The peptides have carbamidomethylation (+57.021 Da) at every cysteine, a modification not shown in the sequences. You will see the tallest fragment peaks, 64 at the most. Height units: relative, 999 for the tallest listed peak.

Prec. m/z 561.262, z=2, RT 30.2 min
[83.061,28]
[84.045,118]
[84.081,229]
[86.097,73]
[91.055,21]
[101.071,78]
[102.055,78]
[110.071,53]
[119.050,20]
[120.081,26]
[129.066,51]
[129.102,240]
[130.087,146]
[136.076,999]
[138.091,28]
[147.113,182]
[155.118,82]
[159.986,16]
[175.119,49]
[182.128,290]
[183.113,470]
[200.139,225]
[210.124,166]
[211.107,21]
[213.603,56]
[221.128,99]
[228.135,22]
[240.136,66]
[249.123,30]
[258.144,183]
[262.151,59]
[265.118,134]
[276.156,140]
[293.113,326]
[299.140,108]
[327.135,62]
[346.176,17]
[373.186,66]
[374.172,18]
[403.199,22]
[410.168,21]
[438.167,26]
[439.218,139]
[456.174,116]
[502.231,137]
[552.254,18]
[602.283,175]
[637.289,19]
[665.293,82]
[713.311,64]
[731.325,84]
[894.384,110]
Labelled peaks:
ion	m/z
y1 +K	147.113
y2 +E	276.156
y3 +Y	439.218
y4 +Y	602.283
y5 +E	731.325
y6 +Y	894.384
b2 +QV	228.135
y1-H2O	129.102
y1-NH3	130.087
y2-H2O	258.144
y5-H2O	713.311
b2-H2O	210.124
b2-NH3	211.107
b3-H2O	373.186
b3-NH3	374.172
b4-H2O	502.231
b5-H2O	665.293
a1	101.071
a2	200.139
precursor-H2O(2+)	552.254
internal YE-CO	265.118
internal YE	293.113
internal YY-CO	299.140
internal YY	327.135
internal YEY-H2O	438.167
internal YEY	456.174
immonium E-H2O	84.045
immonium K-NH3	84.081
immonium E	102.055
immonium Y	136.076
First choice: QVYEYYEK
Chance of being right: 99%
Formula: C53H72N10O17; Bond coverage: 6 of 7; From protein: Trigger factor (tig, A0A1I7NGF0); Position in protein: 398-405; Neutral mass: 1120.509 Da; Order not fixed by the main ion series: Q1-V2

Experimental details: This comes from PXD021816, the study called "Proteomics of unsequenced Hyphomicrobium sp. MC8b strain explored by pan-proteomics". The sample material stems from Hyphomicrobium sp. MC8b. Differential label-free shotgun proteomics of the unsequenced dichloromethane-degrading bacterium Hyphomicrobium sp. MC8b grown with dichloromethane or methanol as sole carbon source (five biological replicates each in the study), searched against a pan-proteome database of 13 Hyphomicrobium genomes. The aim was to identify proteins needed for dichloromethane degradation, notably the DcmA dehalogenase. The sample: strain: MC8b; material: cells; medium: mineral minimal medium; time: exponential phase; genome: PRJEB40967. The proteins had been digested by trypsin. The data come from Q Exactive HF.